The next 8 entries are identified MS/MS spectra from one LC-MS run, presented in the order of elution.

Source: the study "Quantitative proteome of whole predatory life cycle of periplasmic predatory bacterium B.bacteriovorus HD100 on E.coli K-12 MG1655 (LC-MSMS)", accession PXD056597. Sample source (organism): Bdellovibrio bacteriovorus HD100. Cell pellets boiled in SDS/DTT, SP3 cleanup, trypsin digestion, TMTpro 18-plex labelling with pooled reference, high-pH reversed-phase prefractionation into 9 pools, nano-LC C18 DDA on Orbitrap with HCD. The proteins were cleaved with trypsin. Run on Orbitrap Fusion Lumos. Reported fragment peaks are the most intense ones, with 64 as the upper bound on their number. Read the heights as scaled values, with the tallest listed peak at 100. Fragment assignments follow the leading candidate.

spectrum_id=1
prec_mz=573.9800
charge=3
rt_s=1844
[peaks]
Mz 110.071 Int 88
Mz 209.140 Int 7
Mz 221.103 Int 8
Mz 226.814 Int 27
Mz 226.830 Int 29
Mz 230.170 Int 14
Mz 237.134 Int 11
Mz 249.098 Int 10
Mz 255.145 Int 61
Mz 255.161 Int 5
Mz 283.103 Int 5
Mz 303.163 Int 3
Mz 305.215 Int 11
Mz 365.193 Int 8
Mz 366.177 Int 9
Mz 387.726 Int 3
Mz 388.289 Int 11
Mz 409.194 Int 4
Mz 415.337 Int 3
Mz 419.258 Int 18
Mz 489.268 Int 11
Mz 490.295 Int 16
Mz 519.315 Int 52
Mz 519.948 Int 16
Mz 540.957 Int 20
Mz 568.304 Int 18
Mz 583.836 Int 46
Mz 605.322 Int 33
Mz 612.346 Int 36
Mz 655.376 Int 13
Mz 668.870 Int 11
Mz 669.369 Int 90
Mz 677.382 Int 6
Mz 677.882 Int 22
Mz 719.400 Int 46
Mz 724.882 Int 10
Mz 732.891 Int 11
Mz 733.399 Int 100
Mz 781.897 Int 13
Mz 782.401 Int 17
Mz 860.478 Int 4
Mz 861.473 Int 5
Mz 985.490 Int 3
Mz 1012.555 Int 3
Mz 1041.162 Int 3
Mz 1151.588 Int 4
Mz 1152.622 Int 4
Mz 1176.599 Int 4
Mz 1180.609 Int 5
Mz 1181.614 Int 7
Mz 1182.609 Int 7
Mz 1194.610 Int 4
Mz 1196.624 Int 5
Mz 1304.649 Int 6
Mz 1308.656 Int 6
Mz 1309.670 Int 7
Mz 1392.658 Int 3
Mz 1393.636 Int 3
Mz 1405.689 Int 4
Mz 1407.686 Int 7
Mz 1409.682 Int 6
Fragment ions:
- y2 +HV, 255.145
- b1 +(tmtpro)-N, 419.258
- b2 +A, 490.295
- b3 +D, 605.322
- b4++ +K(tmtpro), 519.315
- b5++ +E, 583.836
- b6++ +G, 612.346
- b7++ +N, 669.369
- b8++ +Q, 733.399
- y2-H2O, 237.134
- y3-H2O, 365.193
- y3-NH3, 366.177
- b8-NH3++, 724.882
- prec-NH3+++, 568.304
- int. DK(tmtpro)E, 677.382
- imm H, 110.071
- tag ion, 305.215
ID: (tmtpro)-NADK(tmtpro)EGNQHV (prob. 99%)
Modifications: a TMTpro tag on the N-terminus and a TMTpro tag on K4
Bond coverage: 8 of 9
Protein match: Uncharacterized protein (Bd0794, Q6MPQ3)

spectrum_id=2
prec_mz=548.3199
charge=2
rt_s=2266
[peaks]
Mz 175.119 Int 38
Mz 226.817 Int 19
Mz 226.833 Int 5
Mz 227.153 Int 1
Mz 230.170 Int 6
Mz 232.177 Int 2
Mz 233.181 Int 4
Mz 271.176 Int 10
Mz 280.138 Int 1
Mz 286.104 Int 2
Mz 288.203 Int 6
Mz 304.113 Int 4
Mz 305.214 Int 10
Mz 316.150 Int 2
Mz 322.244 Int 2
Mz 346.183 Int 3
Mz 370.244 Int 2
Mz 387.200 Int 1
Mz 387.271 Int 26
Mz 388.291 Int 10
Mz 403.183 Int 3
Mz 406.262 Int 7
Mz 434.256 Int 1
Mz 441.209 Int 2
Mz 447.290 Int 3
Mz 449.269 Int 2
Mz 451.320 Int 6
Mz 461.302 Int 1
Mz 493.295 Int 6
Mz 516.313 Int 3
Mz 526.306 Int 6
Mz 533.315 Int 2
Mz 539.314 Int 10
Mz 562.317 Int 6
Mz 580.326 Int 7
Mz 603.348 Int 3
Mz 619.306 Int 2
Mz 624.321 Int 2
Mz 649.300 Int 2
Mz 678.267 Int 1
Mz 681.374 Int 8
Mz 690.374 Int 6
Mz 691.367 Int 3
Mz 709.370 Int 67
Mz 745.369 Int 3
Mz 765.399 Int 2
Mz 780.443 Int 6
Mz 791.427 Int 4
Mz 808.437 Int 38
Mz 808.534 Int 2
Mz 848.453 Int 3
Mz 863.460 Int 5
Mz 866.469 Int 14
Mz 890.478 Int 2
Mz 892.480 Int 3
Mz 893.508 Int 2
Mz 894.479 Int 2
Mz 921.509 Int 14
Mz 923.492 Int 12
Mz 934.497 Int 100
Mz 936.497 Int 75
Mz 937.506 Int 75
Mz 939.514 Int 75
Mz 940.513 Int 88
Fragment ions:
- y1 +R, 175.119
- y2 +L, 288.203
- y3 +V, 387.271
- y4 +E, 516.313
- y5 +S, 603.348
- y6 +S, 690.374
- b1 +(tmtpro)-T, 406.262
- b2 +S, 493.295
- b3 +S, 580.326
- b4 +E, 709.370
- b5 +V, 808.437
- y2-NH3, 271.176
- y3-NH3, 370.244
- b3-H2O, 562.317
- a4, 681.374
- a5, 780.443
- prec-H2O++, 539.314
- int. SSE-H2O, 286.104
- int. SSE, 304.113
- int. SEV, 316.150
- int. SSEV, 403.183
- tag ion, 305.214
ID: (tmtpro)-TSSEVLR (prob. 99%)
Modifications: a TMTpro tag on the N-terminus
Bond coverage: 6 of 6
Protein match: 3-dehydroquinate synthase C-terminal domain-containing protein (Bd3496, Q6MHP4)

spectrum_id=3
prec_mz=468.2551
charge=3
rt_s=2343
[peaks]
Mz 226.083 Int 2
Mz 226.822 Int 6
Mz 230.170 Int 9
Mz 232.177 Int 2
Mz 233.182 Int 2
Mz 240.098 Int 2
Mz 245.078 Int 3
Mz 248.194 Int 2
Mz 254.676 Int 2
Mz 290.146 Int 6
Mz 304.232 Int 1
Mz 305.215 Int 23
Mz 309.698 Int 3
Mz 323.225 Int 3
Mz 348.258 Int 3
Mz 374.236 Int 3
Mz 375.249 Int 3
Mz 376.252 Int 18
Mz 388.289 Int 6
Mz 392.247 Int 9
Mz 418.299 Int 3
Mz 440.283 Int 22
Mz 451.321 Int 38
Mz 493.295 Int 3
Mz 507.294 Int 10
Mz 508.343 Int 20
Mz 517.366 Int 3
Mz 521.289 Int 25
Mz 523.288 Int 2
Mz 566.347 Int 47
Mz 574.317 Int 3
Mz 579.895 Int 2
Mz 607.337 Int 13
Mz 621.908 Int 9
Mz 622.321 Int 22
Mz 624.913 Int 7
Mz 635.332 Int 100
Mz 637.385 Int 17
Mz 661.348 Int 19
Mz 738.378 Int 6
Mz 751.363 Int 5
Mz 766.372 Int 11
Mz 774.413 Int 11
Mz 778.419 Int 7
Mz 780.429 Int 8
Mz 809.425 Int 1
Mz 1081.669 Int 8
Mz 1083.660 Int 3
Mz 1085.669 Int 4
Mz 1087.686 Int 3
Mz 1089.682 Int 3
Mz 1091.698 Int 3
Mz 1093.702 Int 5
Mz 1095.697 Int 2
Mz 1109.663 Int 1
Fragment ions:
- y1 +K(tmtpro), 451.321
- y2 +D, 566.347
- y3 +A, 637.385
- b1 +(tmtpro)-S, 392.247
- b2 +E, 521.289
- b3 +N, 635.332
- b4 +M, 766.372
- a2, 493.295
- a3, 607.337
- a4, 738.378
- tag ion, 305.215
ID: (tmtpro)-SENMADK(tmtpro) (prob. 99%)
Modifications: a TMTpro tag on the N-terminus and a TMTpro tag on K7
Bond coverage: 6 of 6
Protein match: Uncharacterized protein (Bd2456, Q6MKE2)

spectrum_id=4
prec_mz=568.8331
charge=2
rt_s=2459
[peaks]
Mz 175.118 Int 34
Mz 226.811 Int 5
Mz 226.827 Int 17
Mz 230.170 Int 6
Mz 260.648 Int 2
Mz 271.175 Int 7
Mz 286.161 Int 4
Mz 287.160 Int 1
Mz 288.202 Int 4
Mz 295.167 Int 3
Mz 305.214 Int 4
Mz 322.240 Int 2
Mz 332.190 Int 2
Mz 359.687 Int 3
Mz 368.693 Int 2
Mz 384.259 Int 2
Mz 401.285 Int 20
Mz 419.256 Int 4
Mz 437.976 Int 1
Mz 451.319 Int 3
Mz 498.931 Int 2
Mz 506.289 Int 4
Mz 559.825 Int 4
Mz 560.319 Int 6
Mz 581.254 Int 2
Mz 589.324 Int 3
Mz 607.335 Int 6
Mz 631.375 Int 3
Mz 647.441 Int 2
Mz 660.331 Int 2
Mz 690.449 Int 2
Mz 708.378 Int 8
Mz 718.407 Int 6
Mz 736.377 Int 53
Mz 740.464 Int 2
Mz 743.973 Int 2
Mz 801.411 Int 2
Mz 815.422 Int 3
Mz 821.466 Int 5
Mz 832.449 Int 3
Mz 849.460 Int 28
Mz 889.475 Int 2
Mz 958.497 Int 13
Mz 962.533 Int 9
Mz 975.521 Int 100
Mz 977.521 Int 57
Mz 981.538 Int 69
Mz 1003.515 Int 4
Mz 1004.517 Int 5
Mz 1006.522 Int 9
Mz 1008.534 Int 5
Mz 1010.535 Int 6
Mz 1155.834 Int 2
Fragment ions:
- y1 +R, 175.118
- y2 +I, 288.202
- y3 +I, 401.285
- y5 +TE, 631.375
- y6 +S, 718.407
- b1 +(tmtpro)-N, 419.256
- b2 +S, 506.289
- b3 +T, 607.335
- b4 +E, 736.377
- b5 +I, 849.460
- y2-NH3, 271.175
- y3-NH3, 384.259
- b3-H2O, 589.324
- a4, 708.378
- a5, 821.466
- prec-H2O++, 559.825
- prec-NH3++, 560.319
- tag ion, 305.214
ID: (tmtpro)-NSTEIIR (prob. 99%)
Modifications: a TMTpro tag on the N-terminus
Bond coverage: 6 of 6
Protein match: Phosphoenolpyruvate carboxylase (ppc, Q6MQ73)

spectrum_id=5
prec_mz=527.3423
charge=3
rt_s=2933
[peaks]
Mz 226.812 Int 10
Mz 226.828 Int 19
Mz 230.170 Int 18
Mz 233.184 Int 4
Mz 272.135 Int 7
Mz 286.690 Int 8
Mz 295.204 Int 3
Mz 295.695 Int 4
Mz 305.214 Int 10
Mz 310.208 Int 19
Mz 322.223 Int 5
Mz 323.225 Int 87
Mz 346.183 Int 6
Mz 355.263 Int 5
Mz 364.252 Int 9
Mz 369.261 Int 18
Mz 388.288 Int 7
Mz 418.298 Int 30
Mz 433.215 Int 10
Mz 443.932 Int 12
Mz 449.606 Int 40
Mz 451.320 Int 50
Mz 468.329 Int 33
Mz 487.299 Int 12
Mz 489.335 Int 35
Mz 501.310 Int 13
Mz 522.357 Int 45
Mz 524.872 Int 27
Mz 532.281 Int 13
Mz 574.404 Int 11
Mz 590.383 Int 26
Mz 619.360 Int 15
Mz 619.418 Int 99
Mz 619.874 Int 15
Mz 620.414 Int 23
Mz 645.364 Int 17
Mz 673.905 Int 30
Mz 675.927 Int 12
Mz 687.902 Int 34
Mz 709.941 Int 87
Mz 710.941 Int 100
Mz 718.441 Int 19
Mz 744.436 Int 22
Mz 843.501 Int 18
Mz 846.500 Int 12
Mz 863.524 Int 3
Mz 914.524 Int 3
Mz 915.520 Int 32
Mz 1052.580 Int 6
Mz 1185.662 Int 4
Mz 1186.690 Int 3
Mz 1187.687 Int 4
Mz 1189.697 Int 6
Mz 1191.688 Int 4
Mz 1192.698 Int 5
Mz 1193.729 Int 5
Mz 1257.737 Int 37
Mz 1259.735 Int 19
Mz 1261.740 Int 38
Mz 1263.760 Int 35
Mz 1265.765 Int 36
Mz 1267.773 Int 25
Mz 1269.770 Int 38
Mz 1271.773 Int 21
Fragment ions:
- y3 +GNR, 346.183
- y4 +S, 433.215
- y5 +V, 532.281
- y6 +I, 645.364
- y7 +V, 744.436
- y8 +V, 843.501
- b1++ +(tmtpro)-K(tmtpro), 369.261
- b3++ +VV, 468.329
- b4++ +I, 524.872
- b5++ +V, 574.404
- y2-NH3, 272.135
- tag ion, 305.214
ID: (tmtpro)-K(tmtpro)VVIVSGNR (prob. 90%)
Modifications: a TMTpro tag on the N-terminus and a TMTpro tag on K1
Bond coverage: 6 of 8
Protein match: PhoD-like phosphatase metallophosphatase domain-containing protein (Bd2384, Q6MKK4)

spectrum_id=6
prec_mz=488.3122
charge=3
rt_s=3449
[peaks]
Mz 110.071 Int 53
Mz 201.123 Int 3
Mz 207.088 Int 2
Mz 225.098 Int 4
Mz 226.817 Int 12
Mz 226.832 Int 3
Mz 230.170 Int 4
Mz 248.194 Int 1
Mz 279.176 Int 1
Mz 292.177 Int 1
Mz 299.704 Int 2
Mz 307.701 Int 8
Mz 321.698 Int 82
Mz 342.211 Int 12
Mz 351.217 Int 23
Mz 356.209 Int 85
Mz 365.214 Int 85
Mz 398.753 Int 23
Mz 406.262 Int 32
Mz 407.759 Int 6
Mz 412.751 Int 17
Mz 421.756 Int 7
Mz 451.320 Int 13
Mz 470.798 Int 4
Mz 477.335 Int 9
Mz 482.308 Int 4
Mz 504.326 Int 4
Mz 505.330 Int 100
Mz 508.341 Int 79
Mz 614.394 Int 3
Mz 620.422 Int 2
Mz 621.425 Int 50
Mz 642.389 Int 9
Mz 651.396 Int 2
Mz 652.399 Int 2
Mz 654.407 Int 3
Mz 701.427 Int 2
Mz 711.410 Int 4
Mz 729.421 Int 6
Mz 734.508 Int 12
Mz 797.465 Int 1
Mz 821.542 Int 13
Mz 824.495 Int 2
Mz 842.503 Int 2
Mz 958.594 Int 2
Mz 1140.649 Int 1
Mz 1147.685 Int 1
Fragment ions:
- y1 +K(tmtpro), 451.320
- y2 +G, 508.341
- y3 +L, 621.425
- y4 +L, 734.508
- y5 +S, 821.542
- y6 +H, 958.594
- b1 +(tmtpro)-T, 406.262
- b2 +V, 505.330
- b3 +H, 642.389
- b3++, 321.698
- b4 +S, 729.421
- b4++, 365.214
- b5 +L, 842.503
- b5++, 421.756
- y6-H2O++, 470.798
- b4-H2O, 711.410
- b4-H2O++, 356.209
- b5-H2O, 824.495
- b5-H2O++, 412.751
- a2, 477.335
- a3, 614.394
- a4, 701.427
- prec-H2O+++, 482.308
- int. SL, 201.123
- int. HS-H2O, 207.088
- int. HS, 225.098
- imm H, 110.071
ID: (tmtpro)-TVHSLLGK(tmtpro) (prob. 99%)
Modifications: a TMTpro tag on the N-terminus and a TMTpro tag on K8
Bond coverage: 7 of 7
Protein match: CTP synthase (pyrG, Q6MPP0)

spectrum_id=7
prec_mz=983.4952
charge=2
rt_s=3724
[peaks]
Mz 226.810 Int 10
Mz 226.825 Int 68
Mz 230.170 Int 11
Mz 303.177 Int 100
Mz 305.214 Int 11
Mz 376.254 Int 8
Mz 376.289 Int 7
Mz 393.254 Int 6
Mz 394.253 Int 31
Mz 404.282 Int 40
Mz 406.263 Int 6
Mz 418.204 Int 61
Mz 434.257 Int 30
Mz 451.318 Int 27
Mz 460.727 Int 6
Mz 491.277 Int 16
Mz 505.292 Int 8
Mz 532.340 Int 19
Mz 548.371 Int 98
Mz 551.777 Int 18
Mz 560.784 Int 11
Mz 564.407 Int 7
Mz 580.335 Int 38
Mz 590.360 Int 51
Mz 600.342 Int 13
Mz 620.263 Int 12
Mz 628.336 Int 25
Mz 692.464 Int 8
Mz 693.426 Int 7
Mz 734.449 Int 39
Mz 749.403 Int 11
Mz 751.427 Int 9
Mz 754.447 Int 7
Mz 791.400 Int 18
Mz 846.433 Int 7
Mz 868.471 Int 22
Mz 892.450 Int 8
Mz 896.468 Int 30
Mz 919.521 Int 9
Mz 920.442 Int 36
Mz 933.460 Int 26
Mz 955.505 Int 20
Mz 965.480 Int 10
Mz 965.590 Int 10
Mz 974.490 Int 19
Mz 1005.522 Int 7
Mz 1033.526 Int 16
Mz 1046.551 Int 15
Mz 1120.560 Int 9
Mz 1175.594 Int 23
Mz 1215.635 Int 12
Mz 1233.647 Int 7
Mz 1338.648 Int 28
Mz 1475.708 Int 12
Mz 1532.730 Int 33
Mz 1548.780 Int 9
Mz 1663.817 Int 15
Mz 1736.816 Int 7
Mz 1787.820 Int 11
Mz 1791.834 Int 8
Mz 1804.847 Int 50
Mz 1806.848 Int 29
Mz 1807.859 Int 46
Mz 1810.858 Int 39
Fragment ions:
- y3 +GAR, 303.177
- y4 +D, 418.204
- y6 +SD, 620.263
- y8 +LL, 846.433
- y9 +S, 933.460
- y10 +I, 1046.551
- y11 +E, 1175.594
- y12 +Y, 1338.648
- y13 +H, 1475.708
- y14 +G, 1532.730
- b1 +(tmtpro)-E, 434.257
- b2 +G, 491.277
- b3 +H, 628.336
- b4 +Y, 791.400
- b5 +E, 920.442
- b6 +I, 1033.526
- b7 +S, 1120.560
- b7++, 560.784
- b8 +L, 1233.647
- b11 +LSD, 1548.780
- b12 +D, 1663.817
- b7-H2O++, 551.777
- b8-H2O, 1215.635
- a1, 406.263
- a3, 600.342
- a5, 892.450
- prec-H2O++, 974.490
- tag ion, 305.214
ID: (tmtpro)-EGHYEISLLSDDGAR (prob. 99%)
Modifications: a TMTpro tag on the N-terminus
Bond coverage: 11 of 14
Protein match: PA14 domain-containing protein (Bd3184, Q6MIH4)

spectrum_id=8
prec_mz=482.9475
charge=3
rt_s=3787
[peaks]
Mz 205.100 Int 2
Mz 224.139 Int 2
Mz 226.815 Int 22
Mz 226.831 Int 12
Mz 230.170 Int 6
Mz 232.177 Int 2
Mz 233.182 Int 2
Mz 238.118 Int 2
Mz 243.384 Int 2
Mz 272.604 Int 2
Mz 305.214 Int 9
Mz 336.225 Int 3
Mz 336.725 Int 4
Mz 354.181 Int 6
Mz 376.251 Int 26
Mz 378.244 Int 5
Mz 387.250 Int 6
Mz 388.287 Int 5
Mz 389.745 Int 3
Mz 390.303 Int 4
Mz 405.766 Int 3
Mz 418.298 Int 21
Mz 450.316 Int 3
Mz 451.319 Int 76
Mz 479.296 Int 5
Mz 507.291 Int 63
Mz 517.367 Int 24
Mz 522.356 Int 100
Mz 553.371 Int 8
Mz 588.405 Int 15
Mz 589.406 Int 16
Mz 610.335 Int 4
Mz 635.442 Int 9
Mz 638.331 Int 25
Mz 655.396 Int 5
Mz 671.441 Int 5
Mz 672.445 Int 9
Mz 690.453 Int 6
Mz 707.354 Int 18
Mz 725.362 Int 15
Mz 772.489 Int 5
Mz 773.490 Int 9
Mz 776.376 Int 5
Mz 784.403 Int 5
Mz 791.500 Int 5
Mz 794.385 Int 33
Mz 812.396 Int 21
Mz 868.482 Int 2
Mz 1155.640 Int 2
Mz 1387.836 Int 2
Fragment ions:
- y1 +K(tmtpro), 451.319
- y2 +A, 522.356
- y3 +L, 635.442
- b1 +(tmtpro)-A, 376.251
- b2 +M, 507.291
- b3 +M, 638.331
- b4 +S, 725.362
- b5 +S, 812.396
- y5-H2O, 791.500
- b4-H2O, 707.354
- b5-H2O, 794.385
- a2, 479.296
- a3, 610.335
- a5, 784.403
- tag ion, 305.214
ID: (tmtpro)-AMMSSLAK(tmtpro) (prob. 99%)
Modifications: a TMTpro tag on the N-terminus and a TMTpro tag on K8
Bond coverage: 7 of 7
Protein match: Soluble lytic murein transglycosylase (Bd2711, Q6MJQ8)